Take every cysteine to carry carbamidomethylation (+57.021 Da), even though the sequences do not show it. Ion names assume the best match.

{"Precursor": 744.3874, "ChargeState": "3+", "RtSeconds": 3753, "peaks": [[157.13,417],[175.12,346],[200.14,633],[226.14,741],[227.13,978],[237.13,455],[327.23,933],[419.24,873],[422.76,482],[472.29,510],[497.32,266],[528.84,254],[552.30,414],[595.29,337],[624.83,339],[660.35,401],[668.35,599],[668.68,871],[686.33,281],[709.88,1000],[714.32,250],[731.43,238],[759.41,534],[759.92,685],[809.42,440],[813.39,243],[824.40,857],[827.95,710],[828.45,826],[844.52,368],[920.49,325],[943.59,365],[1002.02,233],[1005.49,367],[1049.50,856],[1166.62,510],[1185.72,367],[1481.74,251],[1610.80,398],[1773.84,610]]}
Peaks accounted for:
y1 +R: 175.12
y3 +MI: 419.24
y11++: 624.83
y12++ +A: 660.35
y13++ +V: 709.88
y14++ +V: 759.41
y15++ +H: 827.95
y17++ +GQ: 920.49
y18++ +Y: 1002.02
y18+++: 668.35
b6: 714.32
b7 +V: 813.39
a6: 686.33
y18+++ 13C: 668.68
y15++ 13C: 828.45
Candidate: LDYGQHVVAGTPGRVFDMIR (good)
PTMs: none
Elemental formula: C99H155N29O28S
Intensity explained: 38%
Bond coverage: 9 of 19
Protein match: Eukaryotic initiation factor 4A-III (EIF4A3, P38919)
Species: Homo sapiens
Measured neutral mass: 2230.140 Da
Order taken from the database: L1-D2, G4-Q5, G10-D17, M18-I19

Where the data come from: The analysed material came from Homo sapiens. The sample: strain: U2OS; treatment: untreated; time: 0 h; extract: His10-SUMO-2 conjugate purification (denaturing). Proteins were digested with trypsin. MS/MS fragmentation: HCD.